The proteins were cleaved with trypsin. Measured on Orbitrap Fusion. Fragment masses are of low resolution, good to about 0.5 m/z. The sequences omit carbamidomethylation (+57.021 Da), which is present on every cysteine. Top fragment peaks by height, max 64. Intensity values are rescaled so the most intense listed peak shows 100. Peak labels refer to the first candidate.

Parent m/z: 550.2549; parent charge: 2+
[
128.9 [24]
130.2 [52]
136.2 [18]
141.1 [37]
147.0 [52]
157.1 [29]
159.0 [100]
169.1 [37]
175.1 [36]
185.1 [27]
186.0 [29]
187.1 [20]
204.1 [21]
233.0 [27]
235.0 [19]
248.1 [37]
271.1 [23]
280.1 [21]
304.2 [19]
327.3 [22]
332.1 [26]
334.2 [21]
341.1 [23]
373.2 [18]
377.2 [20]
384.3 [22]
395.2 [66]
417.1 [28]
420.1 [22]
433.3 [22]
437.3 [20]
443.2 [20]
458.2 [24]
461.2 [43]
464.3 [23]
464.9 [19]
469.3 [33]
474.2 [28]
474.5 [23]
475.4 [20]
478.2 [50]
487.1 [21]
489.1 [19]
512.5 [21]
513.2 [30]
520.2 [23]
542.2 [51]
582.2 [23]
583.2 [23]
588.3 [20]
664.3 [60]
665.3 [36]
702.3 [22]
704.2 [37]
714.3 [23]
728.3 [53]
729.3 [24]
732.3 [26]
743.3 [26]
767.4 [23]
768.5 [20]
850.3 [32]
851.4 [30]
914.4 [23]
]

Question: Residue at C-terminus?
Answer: Lysine, K.

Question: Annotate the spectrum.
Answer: 147.0 -> y1; 159.0 -> immonium W; 169.1 -> b2-NH3; 186.0 -> b2; 248.1 -> y2; 395.2 -> y3; 542.2 -> y4; 728.3 -> y5; 729.3 -> y5 M+1; 914.4 -> y6

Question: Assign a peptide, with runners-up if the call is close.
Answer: ANWWM[Oxidation]FTK
Est. probability: 0.99
Runners-up: none found